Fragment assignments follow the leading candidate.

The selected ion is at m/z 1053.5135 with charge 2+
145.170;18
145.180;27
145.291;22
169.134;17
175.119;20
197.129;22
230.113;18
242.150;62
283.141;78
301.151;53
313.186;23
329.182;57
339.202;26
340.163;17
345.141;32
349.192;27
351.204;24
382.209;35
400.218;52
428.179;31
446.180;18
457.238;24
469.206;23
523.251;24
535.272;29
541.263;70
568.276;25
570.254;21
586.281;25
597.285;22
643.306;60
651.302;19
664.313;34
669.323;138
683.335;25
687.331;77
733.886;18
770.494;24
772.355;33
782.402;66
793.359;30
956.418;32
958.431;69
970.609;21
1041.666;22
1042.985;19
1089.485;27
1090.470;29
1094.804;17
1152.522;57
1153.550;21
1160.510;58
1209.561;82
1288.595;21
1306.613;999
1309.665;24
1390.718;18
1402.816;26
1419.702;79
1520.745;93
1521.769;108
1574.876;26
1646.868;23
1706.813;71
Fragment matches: 349.19 = y3 +MAK; 535.27 = y4 +W; 664.31 = y5 +E; 793.36 = y6 +E; 956.42 = y7 +Y; 1209.56 = y10 +GPV; 1306.61 = y11 +P; 1419.70 = y12 +L; 1520.75 = y13 +T; 1706.81 = y15 +GE; 242.15 = b3 +AAV; 329.18 = b4 +S; 400.22 = b5 +A; 457.24 = b6 +G; 586.28 = b7 +E; 687.33 = b8 +T; 1288.60 = y11-H2O; 382.21 = b5-H2O; 568.28 = b7-H2O; 669.32 = b8-H2O; 782.40 = b9-H2O; 169.13 = int PV-CO; 197.13 = int PV; 345.14 = int SAGE; 351.20 = int PGPV; 643.31 = int PGPVYE
Possible identities:
- AAVSAGETLPGPVYEEWMAK	confident
Modifications: none; Chemical formula: C95H144N22O30S; Precursor mass error: -0.7 ppm; Intensity explained: 65%; Backbone bonds with an ion: 13 of 19; Protein's organism: Paracoccus denitrificans; Order not shown by the fragments: A1-V3, G11-V13, M18-K20

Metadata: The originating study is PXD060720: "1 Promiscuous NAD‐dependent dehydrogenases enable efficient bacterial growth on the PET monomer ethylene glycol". The sample under study is from Paracoccus denitrificans SD1. The sample: material: cells. Peptides were generated by digestion with trypsin. MS/MS on Orbitrap Exploris 480, fragmentation by HCD.